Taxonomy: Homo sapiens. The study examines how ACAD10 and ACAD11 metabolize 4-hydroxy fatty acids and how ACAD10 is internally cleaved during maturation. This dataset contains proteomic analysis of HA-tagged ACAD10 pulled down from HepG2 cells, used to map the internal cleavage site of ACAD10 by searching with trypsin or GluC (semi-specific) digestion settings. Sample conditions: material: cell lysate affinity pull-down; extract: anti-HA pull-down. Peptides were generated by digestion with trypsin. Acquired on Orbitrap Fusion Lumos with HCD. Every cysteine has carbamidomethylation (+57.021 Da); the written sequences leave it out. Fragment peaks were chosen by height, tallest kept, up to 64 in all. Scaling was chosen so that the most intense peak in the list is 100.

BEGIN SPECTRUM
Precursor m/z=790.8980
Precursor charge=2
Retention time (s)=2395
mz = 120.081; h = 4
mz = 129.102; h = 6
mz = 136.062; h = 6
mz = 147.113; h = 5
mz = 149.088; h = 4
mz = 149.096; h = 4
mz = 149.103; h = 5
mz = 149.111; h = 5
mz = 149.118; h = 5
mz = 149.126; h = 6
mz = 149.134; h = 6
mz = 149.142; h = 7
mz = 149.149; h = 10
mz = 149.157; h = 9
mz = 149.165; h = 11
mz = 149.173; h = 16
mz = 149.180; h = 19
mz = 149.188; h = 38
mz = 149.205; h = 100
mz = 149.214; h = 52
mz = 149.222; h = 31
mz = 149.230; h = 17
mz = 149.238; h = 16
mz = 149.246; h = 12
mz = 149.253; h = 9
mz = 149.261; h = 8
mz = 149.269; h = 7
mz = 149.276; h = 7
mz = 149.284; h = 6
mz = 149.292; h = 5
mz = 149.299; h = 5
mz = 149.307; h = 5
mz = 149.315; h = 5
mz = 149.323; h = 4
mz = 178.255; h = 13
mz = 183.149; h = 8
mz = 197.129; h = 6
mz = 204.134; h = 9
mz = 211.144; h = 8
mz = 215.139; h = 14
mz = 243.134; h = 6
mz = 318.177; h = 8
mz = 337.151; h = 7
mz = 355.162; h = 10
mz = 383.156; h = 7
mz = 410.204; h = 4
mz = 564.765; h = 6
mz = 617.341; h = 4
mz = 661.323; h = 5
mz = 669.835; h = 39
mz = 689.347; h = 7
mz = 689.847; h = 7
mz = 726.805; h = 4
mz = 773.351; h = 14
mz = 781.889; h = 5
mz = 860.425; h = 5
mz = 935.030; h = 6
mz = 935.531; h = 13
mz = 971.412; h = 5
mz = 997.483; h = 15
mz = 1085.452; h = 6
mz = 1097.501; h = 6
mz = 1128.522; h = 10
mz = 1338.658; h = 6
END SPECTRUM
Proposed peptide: ELPIMHQDWLNGK
Reliability: 99%
Also possible: none
Mods: none
Calculated monoisotopic mass: 1579.7817 Da
Share of listed intensity explained: 20%
Cleavages seen: 8 of 12
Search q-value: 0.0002
Peak identities: y1-H2O = 129.10 | y1 = 147.11 | y2 = 204.13 | a2 = 215.14 | b2 = 243.13 | y3 = 318.18 | y9++ = 564.77 | y5 = 617.34 | y11-NH3++ = 661.32 | y11++ = 669.84 | precursor-H2O++ = 781.89 | y7 = 860.43 | y8 = 997.48 | y9 = 1128.52 | y11 = 1338.66